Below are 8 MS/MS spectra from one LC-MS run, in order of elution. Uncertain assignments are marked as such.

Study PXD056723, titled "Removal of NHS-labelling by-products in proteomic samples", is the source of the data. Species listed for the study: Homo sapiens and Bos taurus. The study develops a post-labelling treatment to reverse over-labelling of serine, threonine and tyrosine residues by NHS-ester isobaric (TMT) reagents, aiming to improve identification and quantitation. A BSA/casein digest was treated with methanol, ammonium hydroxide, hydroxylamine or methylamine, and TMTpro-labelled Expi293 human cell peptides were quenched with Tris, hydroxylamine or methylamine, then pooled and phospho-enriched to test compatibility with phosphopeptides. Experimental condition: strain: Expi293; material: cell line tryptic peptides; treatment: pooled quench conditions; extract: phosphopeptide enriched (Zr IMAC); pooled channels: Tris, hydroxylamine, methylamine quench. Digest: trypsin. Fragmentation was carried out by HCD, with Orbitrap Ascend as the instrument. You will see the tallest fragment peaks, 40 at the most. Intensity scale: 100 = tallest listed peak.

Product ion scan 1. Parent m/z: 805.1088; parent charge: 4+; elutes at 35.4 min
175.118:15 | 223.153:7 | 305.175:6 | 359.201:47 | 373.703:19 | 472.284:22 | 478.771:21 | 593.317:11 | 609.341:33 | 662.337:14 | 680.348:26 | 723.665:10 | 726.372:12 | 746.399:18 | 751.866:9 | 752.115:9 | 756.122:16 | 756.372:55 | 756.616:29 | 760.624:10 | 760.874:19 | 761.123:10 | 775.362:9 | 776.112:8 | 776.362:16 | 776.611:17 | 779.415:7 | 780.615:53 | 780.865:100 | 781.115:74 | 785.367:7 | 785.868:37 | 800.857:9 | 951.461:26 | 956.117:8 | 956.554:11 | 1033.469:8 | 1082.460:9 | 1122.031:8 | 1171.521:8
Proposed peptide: [+304.2071]-SGSGSVGN[+0.9840]GS[+79.9663]SRYSPS[+79.9663]QNSPIHHIPSR, probability 0.75 or [+304.2071]-SGSGSVGNGSSRYS[+79.9663]PSQNS[+79.9663]PIHHIPSR selected as M+1, probability 0.10
What each peak is, assuming the first: 175.118 y1, 305.175 y5(2+), 359.201 y3, 373.703 y6(2+), 472.284 y4, 478.771 y8(2+), 593.317 b4, 609.341 y5, 662.337 b5-H2O, 680.348 b5, 726.372 y13-H3PO4(2+), 746.399 y6, 775.362 y13(2+), 779.415 b6, 780.615 precursor-H3PO4(4+), 780.865 precursor-H3PO4(4+) isotope, 781.115 precursor-H3PO4(4+) 2nd isotope, 785.868 b14-H3PO4(2+), 800.857 precursor-NH3(4+), 951.461 b8, 1082.460 b19-H3PO4(2+)

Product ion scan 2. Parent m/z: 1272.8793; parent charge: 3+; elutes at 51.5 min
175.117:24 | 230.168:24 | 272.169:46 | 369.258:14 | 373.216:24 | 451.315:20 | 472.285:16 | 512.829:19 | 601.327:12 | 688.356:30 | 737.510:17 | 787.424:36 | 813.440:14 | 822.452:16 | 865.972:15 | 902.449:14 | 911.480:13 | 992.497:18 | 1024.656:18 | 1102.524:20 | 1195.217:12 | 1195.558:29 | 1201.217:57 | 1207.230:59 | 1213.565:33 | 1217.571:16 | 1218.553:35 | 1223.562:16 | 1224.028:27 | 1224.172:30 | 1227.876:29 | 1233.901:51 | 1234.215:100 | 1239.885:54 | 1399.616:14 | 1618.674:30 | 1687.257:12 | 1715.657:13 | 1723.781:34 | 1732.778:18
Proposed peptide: [+304.2071]-K[+304.2071]VTSPSSSSSSSSS[+79.9663]DSES[+79.9663]DDEADVSEVTPR selected as M+2, probability 0.15 or [+304.2071]-K[+304.2071]VTSPSSSSSSSS[+79.9663]SDSES[+79.9663]DDEADVSEVTPR selected as M+2, probability 0.10 or [+304.2071]-K[+304.2071]VTSPSSSSSSSSS[+79.9663]DS[+79.9663]ESDDEADVSEVTPR selected as M+2, probability 0.10 or [+304.2071]-K[+304.2071]VTSPSSSSSSSS[+79.9663]SDS[+79.9663]ESDDEADVSEVTPR selected as M+2, probability 0.10
What each peak is, assuming the first: 175.117 y1, 272.169 y2, 369.258 b1(2+), 373.216 y3, 472.285 y4, 512.829 b4(2+), 601.327 y5, 688.356 y6, 737.510 b1, 787.424 y7, 813.440 b11-H2O(2+), 822.452 b11(2+), 865.972 b12(2+), 902.449 y8, 1024.656 b4, 1102.524 y10, 1715.657 y15

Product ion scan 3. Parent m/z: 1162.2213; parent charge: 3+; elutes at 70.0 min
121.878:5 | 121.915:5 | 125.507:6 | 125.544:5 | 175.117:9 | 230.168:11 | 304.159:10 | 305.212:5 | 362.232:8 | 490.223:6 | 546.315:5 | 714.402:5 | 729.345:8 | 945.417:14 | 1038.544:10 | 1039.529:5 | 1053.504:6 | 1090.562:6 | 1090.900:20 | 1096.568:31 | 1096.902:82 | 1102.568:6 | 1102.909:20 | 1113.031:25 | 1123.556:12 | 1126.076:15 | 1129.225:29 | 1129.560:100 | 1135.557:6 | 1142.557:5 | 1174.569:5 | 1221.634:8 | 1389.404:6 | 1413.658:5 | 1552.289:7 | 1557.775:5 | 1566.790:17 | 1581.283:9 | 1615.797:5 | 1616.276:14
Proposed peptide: [+304.2071]-GPSPAPASS[+79.9663]PK[+304.2071]REVLYDSEGLS[+79.9663]GEER selected as M+1, probability 0.70 or [+304.2071]-GPSPAPAS[+79.9663]SPK[+304.2071]REVLYDSEGLS[+79.9663]GEER selected as M+1, probability 0.10 or [+304.2071]-GPSPAPASS[+79.9663]PK[+304.2071]REVLYDS[+79.9663]EGLSGEER selected as M+1, probability 0.05
From protein: Splicing factor, arginine/serine-rich 19 (SCAF1, Q9H7N4)
What each peak is, assuming the first: 175.117 y1, 304.159 y2, 305.212 whole tag, 362.232 b1, 490.223 y4, 546.315 b3, 714.402 b5, 729.345 y7-H3PO4, 945.417 y9-H3PO4, 1038.544 b9-H3PO4, 1129.225 precursor-H3PO4(3+), 1129.560 precursor-H3PO4(3+) isotope, 1174.569 y17(2+)

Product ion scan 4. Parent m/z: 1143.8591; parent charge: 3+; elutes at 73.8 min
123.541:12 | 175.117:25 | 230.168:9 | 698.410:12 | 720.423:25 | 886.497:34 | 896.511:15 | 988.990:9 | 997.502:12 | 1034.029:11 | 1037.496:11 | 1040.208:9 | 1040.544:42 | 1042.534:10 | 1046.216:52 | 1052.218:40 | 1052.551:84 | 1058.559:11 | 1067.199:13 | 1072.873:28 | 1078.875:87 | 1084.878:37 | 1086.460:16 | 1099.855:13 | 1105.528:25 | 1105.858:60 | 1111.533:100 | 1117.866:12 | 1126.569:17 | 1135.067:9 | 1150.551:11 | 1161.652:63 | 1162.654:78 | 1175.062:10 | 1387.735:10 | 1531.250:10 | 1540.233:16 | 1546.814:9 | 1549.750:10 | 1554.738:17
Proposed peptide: [+304.2071]-SATRPS[+79.9663]PS[+79.9663]PERS[+79.9663]STGPEPPAPTPLLAER, probability 0.40 or [+304.2071]-SATRPS[+79.9663]PS[+79.9663]PERSS[+79.9663]TGPEPPAPTPLLAER, probability 0.30 or [+304.2071]-SATRPS[+79.9663]PS[+79.9663]PERSST[+79.9663]GPEPPAPTPLLAER, probability 0.15
From protein: Serine/arginine repetitive matrix protein 2 (SRRM2, Q9UQ35)
What each peak is, assuming the first: 175.117 y1, 698.410 y6, 720.423 b4, 886.497 b6-H3PO4, 896.511 y8, 1042.534 y20-H3PO4(2+), 1150.551 b8-H3PO4, 1161.652 y11, 1162.654 y11 isotope, 1387.735 y13

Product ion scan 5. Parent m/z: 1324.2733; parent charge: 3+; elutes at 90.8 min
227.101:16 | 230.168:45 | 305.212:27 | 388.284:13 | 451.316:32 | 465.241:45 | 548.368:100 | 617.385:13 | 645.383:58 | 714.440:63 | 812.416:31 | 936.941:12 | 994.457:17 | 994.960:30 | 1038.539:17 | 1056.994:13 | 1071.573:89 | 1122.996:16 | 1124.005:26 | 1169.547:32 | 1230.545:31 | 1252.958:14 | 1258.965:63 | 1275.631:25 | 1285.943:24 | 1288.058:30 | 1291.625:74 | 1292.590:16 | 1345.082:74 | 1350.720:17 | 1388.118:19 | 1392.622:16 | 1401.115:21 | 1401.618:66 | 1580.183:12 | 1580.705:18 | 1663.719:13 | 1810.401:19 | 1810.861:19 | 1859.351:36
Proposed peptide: [+304.2071]-C[+57.0215]PN[+0.9840]MAMK[+304.2071]EADDDEEVDDNIPEMPS[+79.9663]PK[+304.2071], probability 0.70 or [+304.2071]-C[+57.0215]PNMAMK[+304.2071]EADDDEEVDDNIPEMPS[+79.9663]PK[+304.2071] selected as M+1, probability 0.10 or [+304.2071]-C[+57.0215]PNMAMK[+304.2071]EADDDEEVDDN[+0.9840]IPEMPS[+79.9663]PK[+304.2071], probability 0.05
What each peak is, assuming the first: 227.101 PE internal, 305.212 whole tag, 451.316 y1, 465.241 b1, 548.368 y2, 617.385 y3-H3PO4, 714.440 y4-H3PO4, 812.416 y4, 936.941 b11(2+), 994.457 b12(2+), 994.960 b12(2+) isotope, 1071.573 y7-H3PO4, 1169.547 y7, 1230.545 b16(2+), 1288.058 b17(2+), 1291.625 precursor-H3PO4(3+), 1345.082 b18(2+), 1392.622 b19-H2O(2+), 1401.618 b19(2+), 1580.183 b22(2+)

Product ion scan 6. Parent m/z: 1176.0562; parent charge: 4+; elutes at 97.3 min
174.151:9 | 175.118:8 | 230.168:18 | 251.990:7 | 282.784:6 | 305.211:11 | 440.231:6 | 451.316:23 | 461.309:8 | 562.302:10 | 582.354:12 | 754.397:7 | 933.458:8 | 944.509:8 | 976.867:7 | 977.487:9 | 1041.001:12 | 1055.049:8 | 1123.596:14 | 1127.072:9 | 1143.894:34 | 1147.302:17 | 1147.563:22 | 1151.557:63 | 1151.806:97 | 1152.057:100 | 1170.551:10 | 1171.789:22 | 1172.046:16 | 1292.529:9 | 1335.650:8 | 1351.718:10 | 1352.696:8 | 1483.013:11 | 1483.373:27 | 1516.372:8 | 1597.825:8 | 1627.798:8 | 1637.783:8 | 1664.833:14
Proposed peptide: [+304.2071]-REFITGDVEPTDAESEWHS[+79.9663]ENEEEEK[+304.2071]LAGDMK[+304.2071] selected as M+1, probability 0.65 or [+304.2071]-REFITGDVEPTDAES[+79.9663]EWHSENEEEEK[+304.2071]LAGDMK[+304.2071] selected as M+1, probability 0.15 or [+304.2071]-REFITGDVEPTDAESEWHS[+79.9663]EN[+0.9840]EEEEK[+304.2071]LAGDMK[+304.2071], probability 0.05
From protein: Nucleosome assembly protein 1-like 4 (NAP1L4, Q99733)
What each peak is, assuming the first: 305.211 whole tag, 451.316 y1, 461.309 b1, 562.302 b7(2+), 582.354 y2, 754.397 y4, 1041.001 b16(2+), 1123.596 b7, 1351.718 b9, 1664.833 b12

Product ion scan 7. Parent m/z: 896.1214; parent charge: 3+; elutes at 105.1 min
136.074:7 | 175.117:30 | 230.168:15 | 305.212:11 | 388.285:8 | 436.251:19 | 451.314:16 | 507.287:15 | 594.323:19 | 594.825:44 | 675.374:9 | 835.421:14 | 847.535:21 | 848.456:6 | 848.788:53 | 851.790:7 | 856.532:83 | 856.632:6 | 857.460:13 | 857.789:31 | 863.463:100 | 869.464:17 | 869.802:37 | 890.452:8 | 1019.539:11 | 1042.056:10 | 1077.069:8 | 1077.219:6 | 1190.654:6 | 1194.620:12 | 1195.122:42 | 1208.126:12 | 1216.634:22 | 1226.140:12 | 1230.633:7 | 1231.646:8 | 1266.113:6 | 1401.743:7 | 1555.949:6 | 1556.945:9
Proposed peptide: [+304.2071]-MAPALS[+79.9663]GANLTSPRVPLSAYER selected as M+1, probability 0.45 or [+304.2071]-MAPALSGANLTS[+79.9663]PRVPLSAYER selected as M+1, probability 0.35
What each peak is, assuming the first: 136.074 imm(Y), 175.117 y1, 305.212 whole tag, 436.251 b1, 507.287 b2, 594.323 y10(2+), 594.825 y10(2+) isotope, 675.374 b4, 835.421 y7

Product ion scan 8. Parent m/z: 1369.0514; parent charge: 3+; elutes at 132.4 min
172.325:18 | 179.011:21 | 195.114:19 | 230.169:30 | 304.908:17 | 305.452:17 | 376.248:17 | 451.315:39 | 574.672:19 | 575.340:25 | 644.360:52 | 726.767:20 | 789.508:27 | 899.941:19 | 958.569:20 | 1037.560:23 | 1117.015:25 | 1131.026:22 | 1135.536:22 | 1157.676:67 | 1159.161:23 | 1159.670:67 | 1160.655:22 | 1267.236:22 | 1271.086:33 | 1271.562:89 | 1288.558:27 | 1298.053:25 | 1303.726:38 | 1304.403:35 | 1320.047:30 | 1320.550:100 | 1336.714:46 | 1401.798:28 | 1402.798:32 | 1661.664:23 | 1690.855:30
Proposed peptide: [+304.2071]-AGAAS[+79.9663]PLNS[+79.9663]PLSSAVPSLGK[+304.2071]EPFPPSSPLQK[+304.2071] selected as M+1, probability 0.80
What each peak is: 376.248 b1, 451.315 y1, 575.340 b4, 644.360 b5-H3PO4, 789.508 y4, 1135.536 b9-H3PO4, 1157.676 y8, 1159.161 y16(2+), 1159.670 y16(2+) isotope, 1401.798 y10, 1402.798 y10 isotope